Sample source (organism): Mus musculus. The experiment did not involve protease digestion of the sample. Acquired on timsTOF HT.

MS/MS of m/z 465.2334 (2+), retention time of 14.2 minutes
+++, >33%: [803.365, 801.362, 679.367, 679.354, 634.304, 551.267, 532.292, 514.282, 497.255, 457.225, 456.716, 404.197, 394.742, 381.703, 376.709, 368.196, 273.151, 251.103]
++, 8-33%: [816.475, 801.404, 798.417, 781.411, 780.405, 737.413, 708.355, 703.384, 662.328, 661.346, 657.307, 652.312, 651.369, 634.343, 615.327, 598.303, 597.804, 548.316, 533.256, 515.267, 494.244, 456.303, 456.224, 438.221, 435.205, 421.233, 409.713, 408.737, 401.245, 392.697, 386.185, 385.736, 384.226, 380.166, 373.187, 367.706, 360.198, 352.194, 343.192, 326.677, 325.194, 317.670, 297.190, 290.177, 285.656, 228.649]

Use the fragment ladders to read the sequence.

Precursor (2+) at m/z 465.2334: neutral mass 928.452 Da.

y series | from C-terminus | start H2O + H+ (19.018):
y2 251.103: +232.085 = a mass that would fit M + T
y ion 657.307: +406.204 = a gap of unknown composition
y ion 801.362: +144.055 = a mass that would fit G + S
Remaining mass between the last y ion and MH+: 128.10 = K

b series read N-terminus first; origin at a proton (1.007):
b ion 273.151: +272.144 = a gap of unknown composition
b ion 401.245: +128.094 = K
b ion 532.292: +131.047 = M
b ion 679.354: +147.062 = F
b ion 780.405: +101.051 = T
Difference between MH+ less water and the last b ion: 131.04 = M

That gives K<144.055>KMFTM; these steps do not settle the rest.

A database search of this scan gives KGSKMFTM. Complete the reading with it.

144.055 Da is GS, whose residues add up to 144.053.
Whole peptide: calculated 928.451 Da, measured 928.452.

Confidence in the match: very high, 99%
Peak identities:
y7: 801.362
b5-H2O: 514.282
precursor-NH3++: 456.716
y2: 251.103
b6: 679.354
b5: 532.292
b7-H2O++: 381.703
b3: 273.151
b4: 401.245
y3-H2O: 380.166
b6-NH3: 662.328
b7: 780.405
y5: 657.307
b5-NH3: 515.267
b4-NH3: 384.226
b6-H2O: 661.346
precursor-H2O++: 456.224